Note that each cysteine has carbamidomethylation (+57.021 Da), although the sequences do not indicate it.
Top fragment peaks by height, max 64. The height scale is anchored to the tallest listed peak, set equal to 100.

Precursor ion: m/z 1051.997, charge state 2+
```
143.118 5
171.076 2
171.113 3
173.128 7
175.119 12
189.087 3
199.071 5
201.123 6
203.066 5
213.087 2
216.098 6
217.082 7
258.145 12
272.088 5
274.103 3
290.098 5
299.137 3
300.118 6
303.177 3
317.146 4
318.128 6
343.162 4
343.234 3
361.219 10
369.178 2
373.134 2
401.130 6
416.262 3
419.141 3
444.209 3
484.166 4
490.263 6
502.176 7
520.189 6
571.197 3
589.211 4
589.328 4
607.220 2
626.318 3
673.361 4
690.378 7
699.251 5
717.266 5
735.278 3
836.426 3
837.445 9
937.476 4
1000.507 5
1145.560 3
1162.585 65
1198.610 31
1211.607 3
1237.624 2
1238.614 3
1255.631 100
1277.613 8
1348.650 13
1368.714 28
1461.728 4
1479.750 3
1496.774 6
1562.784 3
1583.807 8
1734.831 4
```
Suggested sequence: SDSETSQIGPTYFTVESVR (prob. 0.99)
Molecular formula: C90H139N23O35 | Monoisotopic mass: 2101.9804 Da | Matched intensity: 68% | Neutral mass: 2101.979 Da
Fragment annotation:
```
143.118 5 internal IG-CO
171.076 2 internal TS-H2O
171.113 3 internal IG
173.128 7 internal TV-CO
175.119 12 y1
189.087 3 internal TS
199.071 5 internal SE-H2O
201.123 6 internal TV
203.066 5 b2
213.087 2 unknown
216.098 6 internal SQ
217.082 7 internal SE
258.145 12 unknown
272.088 5 b3-H2O
274.103 3 unknown
290.098 5 b3
299.137 3 internal TSQ-H2O
300.118 6 internal SET-H2O
303.177 3 unknown
317.146 4 internal TSQ
318.128 6 internal SET
343.162 4 unknown
343.234 3 unknown
361.219 10 y3
369.178 2 unknown
373.134 2 unknown
401.130 6 b4-H2O
416.262 3 unknown
419.141 3 b4
444.209 3 unknown
484.166 4 unknown
490.263 6 y4
502.176 7 b5-H2O
520.189 6 b5
571.197 3 unknown
589.211 4 b6-H2O
589.328 4 y5
607.220 2 b6
626.318 3 unknown
673.361 4 unknown
690.378 7 y6
699.251 5 unknown
717.266 5 b7-H2O
735.278 3 b7
836.426 3 unknown
837.445 9 y7
937.476 4 unknown
1000.507 5 y8
1145.560 3 unknown
1162.585 65 unknown
1198.610 31 y10
1211.607 3 unknown
1237.624 2 y11-H2O
1238.614 3 y11-NH3
1255.631 100 y11
1277.613 8 unknown
1348.650 13 unknown
1368.714 28 y12
1461.728 4 unknown
1479.750 3 y13-NH3
1496.774 6 y13
1562.784 3 unknown
1583.807 8 y14
1734.831 4 unknown
```

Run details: Species listed for the study: Spodoptera frugiperda and Trichoplusia ni. Conditions of this sample: strain: Sf21; material: cells; extract: tryptic peptides, high pH reversed-phase prefractionated; method: MaxQuant Andromeda peak list, HCD FTMS. The protease here was trypsin. Fragment peaks have been charge-reduced to 1+ wherever their charge could be determined.